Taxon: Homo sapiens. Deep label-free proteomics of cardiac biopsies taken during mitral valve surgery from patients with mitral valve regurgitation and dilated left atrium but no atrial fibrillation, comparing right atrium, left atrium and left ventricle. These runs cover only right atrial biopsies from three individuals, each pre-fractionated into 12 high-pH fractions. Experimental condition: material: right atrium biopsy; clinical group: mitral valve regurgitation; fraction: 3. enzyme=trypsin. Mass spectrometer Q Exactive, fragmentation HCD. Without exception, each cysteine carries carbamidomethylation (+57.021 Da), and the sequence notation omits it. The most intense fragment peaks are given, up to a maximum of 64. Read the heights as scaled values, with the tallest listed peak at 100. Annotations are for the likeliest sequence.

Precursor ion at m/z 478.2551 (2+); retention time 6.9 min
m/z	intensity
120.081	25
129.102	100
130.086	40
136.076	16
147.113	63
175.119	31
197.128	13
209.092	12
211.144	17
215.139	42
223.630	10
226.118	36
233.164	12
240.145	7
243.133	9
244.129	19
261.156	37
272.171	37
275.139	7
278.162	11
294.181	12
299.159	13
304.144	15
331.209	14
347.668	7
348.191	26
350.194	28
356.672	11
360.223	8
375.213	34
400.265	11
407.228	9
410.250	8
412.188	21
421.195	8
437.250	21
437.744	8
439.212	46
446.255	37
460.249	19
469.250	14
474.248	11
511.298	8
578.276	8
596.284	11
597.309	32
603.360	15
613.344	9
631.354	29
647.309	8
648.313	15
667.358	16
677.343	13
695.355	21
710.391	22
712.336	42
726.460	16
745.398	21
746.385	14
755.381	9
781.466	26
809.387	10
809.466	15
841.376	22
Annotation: 129.10: y1-H2O; 130.09: y1-NH3; 136.08: imm Y; 147.11: y1; 244.13: y2-NH3; 261.16: y2; 360.22: y3; 469.25: precursor-H2O^2; 578.28: b4-H2O; 596.28: b4; 667.36: a5; 677.34: b5-H2O; 695.36: b5; 809.39: b6
Matches:
1. RM(diox)YIVNK, probability 0.85
2. other, probability 0.15
Modified residues: dioxidation on M2 | Bonds covered: 3 of 6 | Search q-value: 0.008 | Protein: Microfibrillar-associated protein 5 (MFAP5, Q13361) | Species: Homo sapiens | Neutral mass: 954.496 Da